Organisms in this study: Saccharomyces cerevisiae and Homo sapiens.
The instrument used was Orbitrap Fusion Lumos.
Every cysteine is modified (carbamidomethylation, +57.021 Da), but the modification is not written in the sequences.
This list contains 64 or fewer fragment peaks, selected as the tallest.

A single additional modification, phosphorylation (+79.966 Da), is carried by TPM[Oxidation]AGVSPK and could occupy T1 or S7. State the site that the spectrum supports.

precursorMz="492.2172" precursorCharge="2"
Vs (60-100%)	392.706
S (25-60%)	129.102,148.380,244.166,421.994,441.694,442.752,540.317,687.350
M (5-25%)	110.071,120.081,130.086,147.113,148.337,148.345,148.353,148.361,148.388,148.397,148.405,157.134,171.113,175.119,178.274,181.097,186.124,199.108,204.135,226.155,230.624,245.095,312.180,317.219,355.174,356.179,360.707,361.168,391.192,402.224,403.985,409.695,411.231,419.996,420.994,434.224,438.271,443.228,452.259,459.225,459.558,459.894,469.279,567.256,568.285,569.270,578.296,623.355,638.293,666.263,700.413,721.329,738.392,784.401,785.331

The site is S7, and the peptide is written TPM[Oxidation]AGVS[Phospho]PK. Placement on S7 fits b2 at 199.108, y8^2 at 441.694 and y6 at 638.293; placement on T1 does not.

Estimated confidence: almost certain
Labelled peaks: 147.113 y1, 244.166 y2, 567.256 y5, 638.293 y6, 785.331 y7, 441.694 y8^2, 199.108 b2, 129.102 y1-H2O, 130.086 y1-NH3, 226.155 y2-H2O, 469.279 y5-H3PO4, 540.317 y6-H3PO4, 687.350 y7-H3PO4, 721.329 y7-CH4SO, 784.401 y8-H3PO4, 392.706 y8-H3PO4^2, 409.695 y8-CH4SO^2, 181.097 b2-H2O, 171.113 a2, 443.228 precursor-H3PO4^2